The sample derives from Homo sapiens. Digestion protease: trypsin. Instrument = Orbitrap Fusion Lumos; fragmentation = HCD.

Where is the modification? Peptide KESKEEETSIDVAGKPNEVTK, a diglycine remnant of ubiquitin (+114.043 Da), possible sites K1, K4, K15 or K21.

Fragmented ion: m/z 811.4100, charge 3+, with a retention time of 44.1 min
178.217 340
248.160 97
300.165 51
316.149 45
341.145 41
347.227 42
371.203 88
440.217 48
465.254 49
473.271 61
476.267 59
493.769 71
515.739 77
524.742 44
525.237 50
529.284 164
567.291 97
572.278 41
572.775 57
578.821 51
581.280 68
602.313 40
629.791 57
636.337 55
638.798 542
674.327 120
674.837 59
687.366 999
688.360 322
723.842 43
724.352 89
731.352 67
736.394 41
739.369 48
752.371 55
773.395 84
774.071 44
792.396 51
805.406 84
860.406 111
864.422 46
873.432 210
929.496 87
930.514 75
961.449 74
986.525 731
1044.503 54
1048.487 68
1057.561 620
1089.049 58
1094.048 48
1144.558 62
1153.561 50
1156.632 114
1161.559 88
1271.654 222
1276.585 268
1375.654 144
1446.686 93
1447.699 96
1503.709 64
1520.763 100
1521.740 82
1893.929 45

The modification must be on K15, not on K21, to fit y2 at 248.160, y6 at 687.366 and b15^2 at 873.432. Supporting ion data: b11^2 at 638.798, y8 at 986.525 and y9 at 1057.561. Fit: K15, not K4. For b11^2 at 638.798, y8 at 986.525 and y9 at 1057.561, K15 gives a match and placement on K1 gives none. Localized to K15: KESKEEETSIDVAGK(gg)PNEVTK.

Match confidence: 99%
Labelled peaks: {"248.16": "y2", "347.23": "y3", "476.27": "y4", "687.37": "y6", "929.50": "y7", "465.25": "y7^2", "986.53": "y8", "493.77": "y8^2", "1057.56": "y9", "529.28": "y9^2", "1156.63": "y10", "578.82": "y10^2", "1271.65": "y11", "636.34": "y11^2", "736.39": "y13^2", "473.27": "b4", "602.31": "b5", "731.35": "b6", "860.41": "b7", "961.45": "b8", "1048.49": "b9", "524.74": "b9^2", "1161.56": "b10", "581.28": "b10^2", "1276.59": "b11", "638.80": "b11^2", "1375.65": "b12", "1446.69": "b13", "723.84": "b13^2", "1503.71": "b14", "752.37": "b14^2", "873.43": "b15^2", "515.74": "b9-18^2", "572.28": "b10-18^2", "572.78": "b10-17^2", "629.79": "b11-18^2", "864.42": "b15-18^2", "805.41": "parent-18^3", "300.17": "internal GK(gg)", "316.15": "internal SID", "341.15": "internal PNE", "371.20": "internal AGK(gg)", "1447.70": "b13+i"}